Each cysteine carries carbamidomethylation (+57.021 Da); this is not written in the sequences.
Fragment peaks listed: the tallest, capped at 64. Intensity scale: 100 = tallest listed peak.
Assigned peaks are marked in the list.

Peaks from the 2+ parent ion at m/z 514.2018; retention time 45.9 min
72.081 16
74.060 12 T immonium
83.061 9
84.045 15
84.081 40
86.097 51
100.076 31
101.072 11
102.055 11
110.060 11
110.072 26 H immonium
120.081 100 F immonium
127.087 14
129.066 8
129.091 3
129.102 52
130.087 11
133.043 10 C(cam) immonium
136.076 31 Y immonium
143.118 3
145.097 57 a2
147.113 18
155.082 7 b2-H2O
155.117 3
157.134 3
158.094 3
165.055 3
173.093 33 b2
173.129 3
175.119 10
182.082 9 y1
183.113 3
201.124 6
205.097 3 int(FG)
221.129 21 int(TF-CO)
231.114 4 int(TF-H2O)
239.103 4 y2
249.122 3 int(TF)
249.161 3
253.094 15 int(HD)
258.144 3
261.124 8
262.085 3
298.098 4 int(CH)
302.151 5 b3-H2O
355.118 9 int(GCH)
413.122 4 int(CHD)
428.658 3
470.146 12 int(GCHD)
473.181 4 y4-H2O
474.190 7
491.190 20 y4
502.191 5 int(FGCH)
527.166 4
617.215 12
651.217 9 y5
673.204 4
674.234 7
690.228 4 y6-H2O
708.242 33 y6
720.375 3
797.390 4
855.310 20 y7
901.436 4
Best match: ATFGCHDGY
Reliability: 99%
Close rivals: none
Modified residues: only the fixed ones
Monoisotopic mass: 1026.3865 Da
Precursor error: +2.4 ppm
Share of listed intensity explained: 54%
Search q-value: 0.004
Measured neutral mass: 1026.389 Da
Cleavage: one end was not made by the enzyme
Residues the ladder does not order: A1-T2, H6-D7

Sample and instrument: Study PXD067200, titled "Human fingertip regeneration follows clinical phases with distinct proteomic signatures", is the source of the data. The analysed material came from Homo sapiens. Human fingertip amputations were treated with a silicone finger cap with a reservoir from which wound fluid was collected at regular intervals during regeneration. Wound fluid proteomes were profiled by gel-based LC-MS/MS to characterize four clinically defined regeneration phases (coagulation, hypergranulation, proliferation, epithelialization). Each wound fluid sample was separated on a gel and cut into several regions that were measured separately. Protease used: trypsin. What were the spectra measured on? Q Exactive HF.